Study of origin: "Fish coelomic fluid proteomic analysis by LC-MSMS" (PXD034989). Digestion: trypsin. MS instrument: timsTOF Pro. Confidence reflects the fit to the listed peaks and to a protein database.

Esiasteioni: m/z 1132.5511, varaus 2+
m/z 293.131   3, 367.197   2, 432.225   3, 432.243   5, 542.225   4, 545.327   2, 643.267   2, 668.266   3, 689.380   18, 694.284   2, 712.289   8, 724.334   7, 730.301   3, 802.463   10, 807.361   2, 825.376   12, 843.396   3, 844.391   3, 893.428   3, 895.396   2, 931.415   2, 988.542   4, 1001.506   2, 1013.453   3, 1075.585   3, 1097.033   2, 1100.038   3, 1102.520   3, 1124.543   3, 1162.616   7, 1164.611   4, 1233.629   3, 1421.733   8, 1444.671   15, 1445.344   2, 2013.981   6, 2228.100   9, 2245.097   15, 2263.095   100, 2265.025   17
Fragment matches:
432.243,y4
545.327,y5 +I
689.380,y7 +GS
802.463,y8 +L
988.542,y9 +W
1075.585,y10 +S
1162.616,y11 +S
1233.629,y12 +A
1421.733,y14 +ST
2013.981,y19
542.225,b4
643.267,b5 +T
730.301,b6 +S
843.396,b7 +I
1102.520,b10 +STA
712.289,b6-H2O
825.376,b7-H2O
1013.453,b9-H2O
First choice: SYYQTSISTASSWLGSIDGLK
Confidence in the match: high
Modified residues: none; Elemental formula: C101H154N24O35; Calculated monoisotopic mass: 2263.1008 Da; Explained intensity: 33%; Bond coverage: 13 of 20; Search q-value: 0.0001; Precursor neutral mass: 2263.088 Da; Residues the ladder does not order: S1-Y2, Y3-Q4, S8-T9, G15-S16, D18-K21